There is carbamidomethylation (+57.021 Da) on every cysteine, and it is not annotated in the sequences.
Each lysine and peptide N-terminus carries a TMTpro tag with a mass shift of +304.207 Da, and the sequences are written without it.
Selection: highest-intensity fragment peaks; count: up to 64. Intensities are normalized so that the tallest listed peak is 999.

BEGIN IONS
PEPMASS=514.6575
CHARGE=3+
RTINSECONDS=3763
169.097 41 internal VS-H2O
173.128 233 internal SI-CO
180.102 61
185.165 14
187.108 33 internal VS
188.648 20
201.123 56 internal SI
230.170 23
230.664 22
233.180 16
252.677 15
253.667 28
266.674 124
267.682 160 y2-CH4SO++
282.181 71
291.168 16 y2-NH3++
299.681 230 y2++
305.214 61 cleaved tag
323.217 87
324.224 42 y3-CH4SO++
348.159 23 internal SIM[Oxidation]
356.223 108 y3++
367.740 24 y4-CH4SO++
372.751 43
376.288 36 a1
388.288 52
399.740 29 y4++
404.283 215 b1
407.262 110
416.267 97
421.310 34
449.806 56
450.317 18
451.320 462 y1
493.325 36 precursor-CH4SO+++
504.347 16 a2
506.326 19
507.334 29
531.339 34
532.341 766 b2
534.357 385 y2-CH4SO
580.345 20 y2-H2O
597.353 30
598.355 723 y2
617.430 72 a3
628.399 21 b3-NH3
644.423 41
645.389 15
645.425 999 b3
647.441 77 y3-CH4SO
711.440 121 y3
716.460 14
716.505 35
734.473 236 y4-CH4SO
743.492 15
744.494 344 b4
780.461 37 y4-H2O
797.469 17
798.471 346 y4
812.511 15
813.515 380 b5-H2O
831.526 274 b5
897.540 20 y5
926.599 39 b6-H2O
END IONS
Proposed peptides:
1. VQLVSIM[Oxidation]K	confident, 99%
Explained intensity: 85% | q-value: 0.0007 | Source protein: Neurochondrin (Ncdn, Q9Z0E0) | Position in protein: 362-369 | Taxon: Mus musculus | Neutral mass: 1540.951 Da | Stretches of unproven order: none

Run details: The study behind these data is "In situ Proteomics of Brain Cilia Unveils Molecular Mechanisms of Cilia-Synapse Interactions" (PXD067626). The sample was prepared from Mus musculus. Proteins were digested with trypsin. The data were collected using HCD fragmentation.